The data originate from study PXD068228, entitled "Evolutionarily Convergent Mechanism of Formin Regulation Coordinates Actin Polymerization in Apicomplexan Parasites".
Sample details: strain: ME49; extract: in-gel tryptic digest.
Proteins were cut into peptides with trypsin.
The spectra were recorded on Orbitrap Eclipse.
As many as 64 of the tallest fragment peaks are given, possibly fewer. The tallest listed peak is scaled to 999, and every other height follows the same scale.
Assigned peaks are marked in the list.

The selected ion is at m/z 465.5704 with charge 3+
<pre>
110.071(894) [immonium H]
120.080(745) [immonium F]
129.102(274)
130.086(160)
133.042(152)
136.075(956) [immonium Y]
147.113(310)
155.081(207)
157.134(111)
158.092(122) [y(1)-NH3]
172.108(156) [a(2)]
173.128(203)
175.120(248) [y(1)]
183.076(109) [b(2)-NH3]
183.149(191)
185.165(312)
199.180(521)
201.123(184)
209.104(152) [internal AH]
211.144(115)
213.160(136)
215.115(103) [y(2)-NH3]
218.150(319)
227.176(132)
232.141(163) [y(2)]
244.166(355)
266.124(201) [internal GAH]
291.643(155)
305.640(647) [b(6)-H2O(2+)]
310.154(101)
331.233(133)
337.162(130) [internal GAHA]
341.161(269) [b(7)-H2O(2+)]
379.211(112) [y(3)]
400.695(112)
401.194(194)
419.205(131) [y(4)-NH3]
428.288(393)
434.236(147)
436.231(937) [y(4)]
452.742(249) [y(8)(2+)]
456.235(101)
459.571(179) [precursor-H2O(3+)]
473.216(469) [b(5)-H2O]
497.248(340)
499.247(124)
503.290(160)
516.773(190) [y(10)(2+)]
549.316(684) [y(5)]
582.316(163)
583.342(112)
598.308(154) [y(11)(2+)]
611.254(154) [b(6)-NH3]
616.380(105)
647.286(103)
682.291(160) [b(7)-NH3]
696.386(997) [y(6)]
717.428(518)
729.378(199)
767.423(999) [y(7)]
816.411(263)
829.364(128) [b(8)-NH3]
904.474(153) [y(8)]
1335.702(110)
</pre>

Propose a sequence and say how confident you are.
QAYGAHAFLGFGR
Confidence: very strong, 99%